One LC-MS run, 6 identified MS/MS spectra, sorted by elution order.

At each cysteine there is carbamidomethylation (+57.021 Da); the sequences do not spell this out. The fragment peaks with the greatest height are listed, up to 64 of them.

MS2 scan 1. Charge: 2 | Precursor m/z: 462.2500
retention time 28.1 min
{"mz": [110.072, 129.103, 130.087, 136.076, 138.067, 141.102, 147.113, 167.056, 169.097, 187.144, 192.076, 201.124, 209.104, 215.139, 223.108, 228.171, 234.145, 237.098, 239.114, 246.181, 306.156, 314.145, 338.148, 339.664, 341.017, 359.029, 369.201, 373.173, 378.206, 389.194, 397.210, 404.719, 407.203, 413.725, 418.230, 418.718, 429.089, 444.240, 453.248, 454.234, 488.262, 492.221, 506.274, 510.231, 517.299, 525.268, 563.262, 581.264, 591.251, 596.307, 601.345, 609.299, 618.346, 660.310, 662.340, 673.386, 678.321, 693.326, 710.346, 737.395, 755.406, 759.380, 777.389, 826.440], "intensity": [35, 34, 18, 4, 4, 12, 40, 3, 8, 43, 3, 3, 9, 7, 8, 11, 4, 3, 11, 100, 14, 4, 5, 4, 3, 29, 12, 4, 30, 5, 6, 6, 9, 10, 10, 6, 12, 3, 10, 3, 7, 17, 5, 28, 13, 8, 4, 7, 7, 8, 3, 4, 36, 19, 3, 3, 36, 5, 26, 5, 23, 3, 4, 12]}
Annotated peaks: 147.113 y1; 246.181 y2; 418.230 y4; 517.299 y5; 618.346 y6; 755.406 y7; 378.206 y7^2; 826.440 y8; 413.725 y8^2; 169.097 b2; 306.156 b3; 407.203 b4; 506.274 b5; 678.321 b7; 339.664 b7^2; 777.389 b8; 389.194 b8^2; 129.103 y1-H2O; 130.087 y1-NH3; 228.171 y2-H2O; 737.395 y7-H2O; 369.201 y7-H2O^2; 404.719 y8-H2O^2; 488.262 b5-H2O; 660.310 b7-H2O; 759.380 b8-H2O; 141.102 a2; 453.248 prec-H2O^2; 201.124 internal TV; 209.104 internal AH; 239.114 internal HT; 373.173 internal TVGD; 110.072 immonium H
Putative IDs:
- PAHTVGDVK, 99%

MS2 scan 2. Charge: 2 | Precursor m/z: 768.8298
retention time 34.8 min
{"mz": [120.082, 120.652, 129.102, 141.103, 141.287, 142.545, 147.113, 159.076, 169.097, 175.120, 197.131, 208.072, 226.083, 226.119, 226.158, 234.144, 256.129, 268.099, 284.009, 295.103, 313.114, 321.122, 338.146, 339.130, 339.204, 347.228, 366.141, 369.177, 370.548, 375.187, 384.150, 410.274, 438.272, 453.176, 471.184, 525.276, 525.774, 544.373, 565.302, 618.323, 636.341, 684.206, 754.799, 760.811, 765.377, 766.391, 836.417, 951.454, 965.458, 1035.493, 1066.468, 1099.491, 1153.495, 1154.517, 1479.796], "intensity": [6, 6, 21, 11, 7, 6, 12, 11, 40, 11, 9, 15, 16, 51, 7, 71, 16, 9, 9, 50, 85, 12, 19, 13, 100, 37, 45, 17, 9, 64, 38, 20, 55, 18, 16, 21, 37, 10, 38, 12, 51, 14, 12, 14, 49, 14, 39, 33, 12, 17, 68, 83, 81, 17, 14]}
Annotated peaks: 147.113 y1; 234.144 y2; 347.228 y3; 565.302 y5; 636.341 y6; 765.377 y7; 836.417 y8; 951.454 y9; 1066.468 y10; 1153.495 y11; 226.083 b2; 313.114 b3; 384.150 b4; 471.184 b5; 129.102 y1-H2O; 618.323 y6-H2O; 208.072 b2-H2O; 295.103 b3-H2O; 366.141 b4-H2O; 453.176 b5-H2O; 684.206 b7-NH3; 159.076 internal SA
Putative IDs:
- (pyro)-QNSASDDAEASMISK, 99%

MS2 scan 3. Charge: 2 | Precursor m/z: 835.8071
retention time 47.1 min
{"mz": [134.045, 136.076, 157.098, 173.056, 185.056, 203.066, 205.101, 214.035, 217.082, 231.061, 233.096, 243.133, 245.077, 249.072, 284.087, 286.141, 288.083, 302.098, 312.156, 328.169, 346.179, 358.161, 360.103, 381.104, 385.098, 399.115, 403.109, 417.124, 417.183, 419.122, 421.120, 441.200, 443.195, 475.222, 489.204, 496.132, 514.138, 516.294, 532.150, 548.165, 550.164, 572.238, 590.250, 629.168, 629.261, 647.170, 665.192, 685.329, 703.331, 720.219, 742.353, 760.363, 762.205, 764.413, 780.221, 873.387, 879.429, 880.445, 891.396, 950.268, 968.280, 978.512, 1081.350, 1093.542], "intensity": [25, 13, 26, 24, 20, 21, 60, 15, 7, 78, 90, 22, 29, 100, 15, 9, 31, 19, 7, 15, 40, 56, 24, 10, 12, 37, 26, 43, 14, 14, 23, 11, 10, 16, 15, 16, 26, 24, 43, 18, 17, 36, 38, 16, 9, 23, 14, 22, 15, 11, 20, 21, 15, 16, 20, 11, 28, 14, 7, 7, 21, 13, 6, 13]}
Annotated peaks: 134.045 y1; 249.072 y2; 421.120 y4; 550.164 y5; 665.192 y6; 780.221 y7; 968.280 y9; 233.096 b2; 346.179 b3; 475.222 b4; 590.250 b5; 703.331 b6; 760.363 b7; 891.396 b8; 231.061 y2-H2O; 403.109 y4-H2O; 532.150 y5-H2O; 762.205 y7-H2O; 950.268 y9-H2O; 328.169 b3-H2O; 572.238 b5-H2O; 685.329 b6-H2O; 742.353 b7-H2O; 873.387 b8-H2O; 205.101 a2; 173.056 internal GD; 217.082 internal ED-CO; 243.133 internal LE; 245.077 internal ED; 284.087 internal DEG-H2O; 286.141 internal DLG; 288.083 internal GDD; 302.098 internal DEG; 358.161 internal LED; 360.103 internal DDE; 417.124 internal DDEG; 417.183 internal DLGM; 419.122 internal GMDD; 489.204 internal MLED
Putative IDs:
- TMLEDLGMDDEGDDD, 99%

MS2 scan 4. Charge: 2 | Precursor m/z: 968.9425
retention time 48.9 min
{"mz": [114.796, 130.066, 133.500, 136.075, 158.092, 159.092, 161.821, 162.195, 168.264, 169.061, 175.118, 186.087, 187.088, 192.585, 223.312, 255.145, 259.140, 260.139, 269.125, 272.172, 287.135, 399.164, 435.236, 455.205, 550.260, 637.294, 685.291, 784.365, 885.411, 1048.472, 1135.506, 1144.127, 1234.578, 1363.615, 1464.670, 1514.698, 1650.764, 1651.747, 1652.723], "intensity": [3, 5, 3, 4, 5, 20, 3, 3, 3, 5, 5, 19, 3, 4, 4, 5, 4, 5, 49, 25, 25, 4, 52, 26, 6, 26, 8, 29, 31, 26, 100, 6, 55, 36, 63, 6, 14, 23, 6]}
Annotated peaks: 175.118 y1; 272.172 y2; 435.236 y3; 550.260 y4; 637.294 y5; 784.365 y6; 885.411 y7; 1048.472 y8; 1135.506 y9; 1234.578 y10; 1363.615 y11; 1464.670 y12; 186.087 b2; 287.135 b3; 255.145 y2-NH3; 169.061 b2-NH3; 269.125 b3-H2O; 455.205 b4-H2O; 685.291 b6-H2O; 158.092 a2; 259.140 a3; 136.075 immonium Y; 159.092 immonium W
Putative IDs:
- NATWTEVSYTFSDYPR, 99%

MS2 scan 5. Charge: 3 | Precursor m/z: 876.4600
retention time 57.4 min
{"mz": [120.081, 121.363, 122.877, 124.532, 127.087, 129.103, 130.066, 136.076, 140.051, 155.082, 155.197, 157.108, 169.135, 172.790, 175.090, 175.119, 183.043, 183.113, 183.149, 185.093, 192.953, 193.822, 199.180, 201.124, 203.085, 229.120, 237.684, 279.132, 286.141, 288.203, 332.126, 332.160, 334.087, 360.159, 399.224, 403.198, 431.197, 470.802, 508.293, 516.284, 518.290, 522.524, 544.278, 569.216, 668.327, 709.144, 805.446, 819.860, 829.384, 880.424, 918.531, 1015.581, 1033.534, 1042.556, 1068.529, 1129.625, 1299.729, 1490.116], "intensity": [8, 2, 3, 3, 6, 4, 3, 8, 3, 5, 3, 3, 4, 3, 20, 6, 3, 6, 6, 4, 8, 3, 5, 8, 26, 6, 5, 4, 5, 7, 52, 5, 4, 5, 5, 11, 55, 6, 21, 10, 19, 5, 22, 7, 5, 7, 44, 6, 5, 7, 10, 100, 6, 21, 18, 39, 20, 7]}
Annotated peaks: 175.119 y1; 288.203 y2; 518.290 y4; 805.446 y7; 918.531 y8; 1015.581 y9; 508.293 y9^2; 1129.625 y10; 1299.729 y12; 1042.556 y20^2; 203.085 b2; 332.126 b3; 431.197 b4; 544.278 b5; 157.108 y1-H2O; 1033.534 y20-H2O^2; 175.090 a2; 403.198 a4; 516.284 a5; 183.113 internal IS-H2O; 185.093 internal PS; 201.124 internal IS; 229.120 internal EV; 286.141 internal PST; 360.159 internal MEV; 399.224 internal IPST
Putative IDs:
- AMEVIPSTLAEN(deam)AGLNPISTVTELR, 98%

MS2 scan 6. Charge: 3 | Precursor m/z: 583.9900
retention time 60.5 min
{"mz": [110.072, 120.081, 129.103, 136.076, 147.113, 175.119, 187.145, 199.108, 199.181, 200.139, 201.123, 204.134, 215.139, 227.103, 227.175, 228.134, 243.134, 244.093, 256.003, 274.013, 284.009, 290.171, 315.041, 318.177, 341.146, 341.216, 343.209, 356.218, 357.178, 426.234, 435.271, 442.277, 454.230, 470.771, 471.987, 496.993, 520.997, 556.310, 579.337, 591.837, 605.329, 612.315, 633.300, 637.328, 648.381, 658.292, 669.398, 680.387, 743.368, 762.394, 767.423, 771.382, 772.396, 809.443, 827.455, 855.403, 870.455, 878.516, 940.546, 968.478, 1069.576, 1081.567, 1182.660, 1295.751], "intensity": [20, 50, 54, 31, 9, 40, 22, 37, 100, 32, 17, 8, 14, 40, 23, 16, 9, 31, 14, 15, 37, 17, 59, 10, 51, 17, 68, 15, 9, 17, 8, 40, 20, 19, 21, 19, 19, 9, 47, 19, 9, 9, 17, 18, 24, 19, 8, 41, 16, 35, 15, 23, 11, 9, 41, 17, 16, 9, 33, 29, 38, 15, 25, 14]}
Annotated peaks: 175.119 y1; 343.209 y3; 442.277 y4; 579.337 y5; 290.171 y5^2; 827.455 y7; 940.546 y8; 470.771 y8^2; 1182.660 y10; 591.837 y10^2; 1295.751 y11; 648.381 y11^2; 227.103 b2; 341.146 b3; 454.230 b4; 809.443 b7; 199.108 a2; 426.234 a4; 199.181 internal IL-CO; 200.139 internal NI-CO; 215.139 internal LE-CO; 227.175 internal IL; 228.134 internal NI; 243.134 internal LE; 244.093 internal EN; 341.216 internal NIL; 356.218 internal LLE; 357.178 internal ENI; 110.072 immonium H; 120.081 immonium F
Putative IDs:
- PENILLELFTHVPAR via the M+1 peak, 90%

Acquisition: Derived from Homo sapiens. Dissociation method: HCD.